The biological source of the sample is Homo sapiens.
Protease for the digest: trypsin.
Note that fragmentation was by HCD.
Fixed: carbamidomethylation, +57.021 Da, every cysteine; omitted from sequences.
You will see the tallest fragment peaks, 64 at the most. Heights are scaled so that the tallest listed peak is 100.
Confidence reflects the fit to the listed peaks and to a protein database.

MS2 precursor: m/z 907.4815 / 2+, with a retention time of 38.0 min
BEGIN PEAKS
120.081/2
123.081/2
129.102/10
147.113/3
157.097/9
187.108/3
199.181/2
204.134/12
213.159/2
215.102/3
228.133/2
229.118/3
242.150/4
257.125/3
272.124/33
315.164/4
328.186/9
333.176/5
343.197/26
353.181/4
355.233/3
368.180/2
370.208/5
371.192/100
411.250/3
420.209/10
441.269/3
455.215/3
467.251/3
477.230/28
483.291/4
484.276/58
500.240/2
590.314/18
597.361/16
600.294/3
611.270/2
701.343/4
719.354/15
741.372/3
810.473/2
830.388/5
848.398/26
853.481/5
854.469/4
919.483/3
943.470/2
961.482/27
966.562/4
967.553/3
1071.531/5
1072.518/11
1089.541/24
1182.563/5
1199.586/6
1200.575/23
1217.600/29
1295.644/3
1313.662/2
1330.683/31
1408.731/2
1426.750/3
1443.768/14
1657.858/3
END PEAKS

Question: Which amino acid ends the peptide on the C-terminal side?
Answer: K, lysine.

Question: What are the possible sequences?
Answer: [+43.0058]-IDVLLQQIEELGSEGK - 99%

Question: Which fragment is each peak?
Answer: 129.102: a1 | 147.113: y1 | 157.097: b1 | 187.108: y2-NH3 | 204.134: y2 | 213.159: internal-VL | 215.102: internal-DV | 242.150: internal-LQ | 257.125: internal-QQ | 272.124: b2 | 315.164: y3-H2O | 328.186: internal-DVL | 333.176: y3 | 343.197: a3 | 353.181: b3-H2O | 355.233: internal-LLQ | 370.208: internal-LQQ | 371.192: b3 | 420.209: y4 | 441.269: internal-DVLL | 477.230: y5 | 483.291: internal-LLQQ | 484.276: b4 | 590.314: y6 | 597.361: b5 | 600.294: y11-H2O^2+ | 701.343: y7-H2O | 719.354: y7 | 830.388: y8-H2O | 848.398: y8 | 853.481: b7 | 943.470: y9-H2O | 961.482: y9 | 966.562: b8 | 1071.531: y10-H2O | 1072.518: y10-NH3 | 1089.541: y10 | 1199.586: y11-H2O | 1200.575: y11-NH3 | 1217.600: y11 | 1313.662: y12-NH3 | 1330.683: y12 | 1426.750: y13-NH3 | 1443.768: y13 | 1657.858: y15